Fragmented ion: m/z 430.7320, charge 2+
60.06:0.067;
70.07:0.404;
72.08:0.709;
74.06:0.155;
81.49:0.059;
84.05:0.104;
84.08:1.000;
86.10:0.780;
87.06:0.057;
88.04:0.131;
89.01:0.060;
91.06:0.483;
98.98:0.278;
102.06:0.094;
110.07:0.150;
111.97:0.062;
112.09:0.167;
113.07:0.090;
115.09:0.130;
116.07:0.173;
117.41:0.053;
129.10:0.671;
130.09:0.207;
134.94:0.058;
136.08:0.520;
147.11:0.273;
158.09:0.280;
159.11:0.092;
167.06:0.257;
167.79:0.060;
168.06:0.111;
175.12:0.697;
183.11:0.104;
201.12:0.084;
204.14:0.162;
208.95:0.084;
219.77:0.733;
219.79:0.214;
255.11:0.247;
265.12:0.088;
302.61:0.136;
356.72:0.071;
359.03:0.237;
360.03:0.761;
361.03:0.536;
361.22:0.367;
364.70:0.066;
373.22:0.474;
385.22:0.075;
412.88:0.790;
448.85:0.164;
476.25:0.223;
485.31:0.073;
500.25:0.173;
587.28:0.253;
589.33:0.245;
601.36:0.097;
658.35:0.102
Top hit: DRLDSVR (prob. 99%)
Modified residues: none | Monoisotopic mass: 859.4512 Da | Error: -2.0 ppm | Share of listed intensity explained: 33% | Protein match: Trehalose-phosphatase (TPS2, P31688) | Neutral mass: 859.449 Da
Assignments:
72.08 Imm-V
86.10 Imm-L/I
88.04 a1
112.09 Imm-R-NH3
158.09 y1-NH3
175.12 y1
255.11 b2-NH3
361.22 y3
364.70 y6-NH3^2+
373.22 y6^2+
385.22 b3
476.25 y4
500.25 b4
587.28 b5
589.33 y5

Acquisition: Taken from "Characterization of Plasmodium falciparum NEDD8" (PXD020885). Organism: Saccharomyces cerevisiae. Protein cleavage by trypsin. Acquisition details: instrument Q Exactive HF, fragmentation HCD.